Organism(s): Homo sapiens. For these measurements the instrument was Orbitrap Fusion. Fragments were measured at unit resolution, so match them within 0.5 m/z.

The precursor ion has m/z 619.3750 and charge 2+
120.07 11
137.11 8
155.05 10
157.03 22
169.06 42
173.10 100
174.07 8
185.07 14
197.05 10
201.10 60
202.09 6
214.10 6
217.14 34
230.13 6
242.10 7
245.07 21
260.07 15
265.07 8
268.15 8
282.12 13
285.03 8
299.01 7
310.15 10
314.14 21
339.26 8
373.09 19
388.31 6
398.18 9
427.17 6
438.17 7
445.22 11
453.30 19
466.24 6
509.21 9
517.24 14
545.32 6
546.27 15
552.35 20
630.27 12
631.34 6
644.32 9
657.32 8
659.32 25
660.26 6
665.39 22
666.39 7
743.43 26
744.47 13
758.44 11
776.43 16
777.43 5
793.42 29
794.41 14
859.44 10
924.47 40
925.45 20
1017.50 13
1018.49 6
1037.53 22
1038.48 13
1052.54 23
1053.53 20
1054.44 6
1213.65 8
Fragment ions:
- 155.05: y1
- 268.15: y2
- 339.26: y3
- 453.30: y4
- 552.35: y5
- 665.39: y6
- 793.42: y7
- 924.47: y8
- 1037.53: y9
- 201.10: b2
- 314.14: b3
- 445.22: b4
- 137.11: y1-H2O
- 776.43: y7-NH3
- 427.17: b4-H2O
- 173.10: a2
- 545.32: a5
- 666.39: y6 M+1
- 777.43: y7-NH3 M+1
- 794.41: y7 M+1
- 925.45: y8 M+1
- 1038.48: y9 M+1
Assignment: SIIMQIVNALK(+8.01)
Chance of being right: 99%
Other contenders: n/a
Protein: Serine/threonine-protein kinase tousled-like 2 (TLK2, Q86UE8); Protein positions: 569-579; Organism: Homo sapiens